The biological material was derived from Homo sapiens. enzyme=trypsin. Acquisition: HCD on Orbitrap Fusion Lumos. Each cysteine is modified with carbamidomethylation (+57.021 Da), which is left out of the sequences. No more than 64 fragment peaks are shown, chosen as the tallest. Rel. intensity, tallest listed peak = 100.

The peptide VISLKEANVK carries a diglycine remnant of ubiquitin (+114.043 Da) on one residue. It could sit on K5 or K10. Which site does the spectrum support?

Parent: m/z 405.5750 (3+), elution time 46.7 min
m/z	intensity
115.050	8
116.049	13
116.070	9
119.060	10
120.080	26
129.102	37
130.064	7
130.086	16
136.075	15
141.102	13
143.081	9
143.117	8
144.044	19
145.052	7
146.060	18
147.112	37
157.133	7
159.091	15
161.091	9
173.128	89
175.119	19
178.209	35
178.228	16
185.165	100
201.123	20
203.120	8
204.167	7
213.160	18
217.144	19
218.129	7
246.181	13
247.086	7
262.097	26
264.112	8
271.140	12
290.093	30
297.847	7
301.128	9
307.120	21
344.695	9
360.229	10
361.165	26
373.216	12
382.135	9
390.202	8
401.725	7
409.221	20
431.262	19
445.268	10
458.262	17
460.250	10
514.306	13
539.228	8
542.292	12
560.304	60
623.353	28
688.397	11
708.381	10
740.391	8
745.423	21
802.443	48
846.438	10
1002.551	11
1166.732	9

The modification sits at K5, so the peptide is VISLK(+114.04)EANVK. There is a fit between y(1) at 147.112, y(4) at 431.262 and y(5) at 560.304 and K5, and none between y(1) at 147.112, y(4) at 431.262 and y(5) at 560.304 and K10.

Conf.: confident, 99%
Marked peaks: a(2) (185.165); y(5) (560.304); y(6) (802.443); y(1)-H2O (129.102); y(1) (147.112); y(4) (431.262); b(2) (213.160); y(7)²⁺ (458.262); y(1)-NH3 (130.086); y(2) (246.181); y(5)-H2O (542.292); y(8) (1002.551); y(3) (360.229); y(6)²⁺ (401.725)